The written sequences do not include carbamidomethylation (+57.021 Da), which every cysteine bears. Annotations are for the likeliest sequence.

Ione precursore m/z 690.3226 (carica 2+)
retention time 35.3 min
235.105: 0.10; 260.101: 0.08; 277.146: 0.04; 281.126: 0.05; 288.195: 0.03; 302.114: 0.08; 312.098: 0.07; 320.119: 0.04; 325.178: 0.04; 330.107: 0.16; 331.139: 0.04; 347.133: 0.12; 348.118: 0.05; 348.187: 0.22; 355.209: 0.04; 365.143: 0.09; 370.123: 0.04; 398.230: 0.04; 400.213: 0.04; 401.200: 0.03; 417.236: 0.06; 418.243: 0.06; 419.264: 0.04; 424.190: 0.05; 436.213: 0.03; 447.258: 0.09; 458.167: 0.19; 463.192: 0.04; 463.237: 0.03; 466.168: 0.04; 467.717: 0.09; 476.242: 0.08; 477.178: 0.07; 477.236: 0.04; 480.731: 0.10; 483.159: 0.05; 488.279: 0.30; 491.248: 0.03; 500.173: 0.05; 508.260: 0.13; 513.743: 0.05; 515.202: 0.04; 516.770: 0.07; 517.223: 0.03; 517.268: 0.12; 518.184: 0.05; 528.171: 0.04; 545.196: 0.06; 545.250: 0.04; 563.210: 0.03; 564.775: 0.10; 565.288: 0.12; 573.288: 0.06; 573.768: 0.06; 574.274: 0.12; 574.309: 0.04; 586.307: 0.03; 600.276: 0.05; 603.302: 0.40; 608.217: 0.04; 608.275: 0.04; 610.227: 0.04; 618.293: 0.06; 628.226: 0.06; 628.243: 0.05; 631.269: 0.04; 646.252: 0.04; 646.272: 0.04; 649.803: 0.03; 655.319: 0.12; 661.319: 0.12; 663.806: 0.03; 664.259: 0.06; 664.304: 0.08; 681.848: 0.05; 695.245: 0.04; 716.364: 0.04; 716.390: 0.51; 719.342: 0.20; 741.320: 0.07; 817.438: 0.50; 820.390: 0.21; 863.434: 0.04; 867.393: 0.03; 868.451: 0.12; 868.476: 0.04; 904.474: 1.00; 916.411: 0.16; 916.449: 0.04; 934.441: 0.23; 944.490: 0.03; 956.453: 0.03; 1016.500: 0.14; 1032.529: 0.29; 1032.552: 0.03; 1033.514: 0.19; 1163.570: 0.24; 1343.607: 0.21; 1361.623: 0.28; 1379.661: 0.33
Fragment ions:
y4: 488.279
y5 +D: 603.302
y6 +L: 716.390
y7 +T: 817.438
y8 +S: 904.474
y9 +Q: 1032.529
y9^2+: 516.770
y10 +M: 1163.570
b3 +ESM: 348.118
b5 +QS: 563.210
b6 +T: 664.259
y3-NH3: 400.213
y9-NH3^2+: 508.260
y10-H2O^2+: 573.288
y10-NH3^2+: 573.768
b3-H2O: 330.107
b4-H2O: 458.167
b5-H2O: 545.196
b6-H2O: 646.252
int. TLDA: 401.200
Call: ESMQSTLDAEIR
Probability correct: 99%
Mods: none | Elemental formula: C55H94N16O23S | Mass error: -6.7 ppm | Share of listed intensity explained: 41% | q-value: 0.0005 | Observed mass: 1378.631 Da | Cleavage: one end was not made by the enzyme

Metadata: Protease for the digest: trypsin.